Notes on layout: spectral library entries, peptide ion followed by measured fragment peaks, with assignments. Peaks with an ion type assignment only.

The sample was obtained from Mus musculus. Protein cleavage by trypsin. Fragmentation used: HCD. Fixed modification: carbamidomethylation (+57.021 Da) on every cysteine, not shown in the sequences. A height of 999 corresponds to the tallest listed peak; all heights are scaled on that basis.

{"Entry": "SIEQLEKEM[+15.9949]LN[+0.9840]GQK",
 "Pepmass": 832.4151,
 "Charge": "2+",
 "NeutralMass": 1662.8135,
 "msms": [[129.102, 361, "y1-H2O"], [147.113, 296, "y1"], [173.128, 879, "a2"], [201.123, 429, "b2"], [240.096, 166, "internal EQ-H2O"], [258.107, 290, "internal EQ"], [258.143, 111, "y2-NH3"], [330.165, 216, "b3"], [332.192, 726, "y3"], [371.192, 122, "internal IEQ"], [447.220, 594, "y4"], [458.224, 352, "b4"], [571.306, 163, "b5"], [667.829, 136, "y11^2"], [700.356, 247, "b6"], [707.337, 118, "y6"], [732.359, 236, "y12^2"], [772.376, 158, "y7-CH4SO"], [800.414, 999, "precursor-CH4SO^2"], [823.397, 173, "precursor-H2O^2"], [823.906, 236, "precursor-NH3^2"], [836.373, 148, "y7"], [964.482, 252, "y8"], [1029.516, 137, "y9-CH4SO"], [1093.522, 254, "y9"], [1104.511, 115, "b9"], [1206.590, 165, "y10"], [1332.612, 133, "b11"], [1334.641, 122, "y11"]]}
Confidence: high, 99%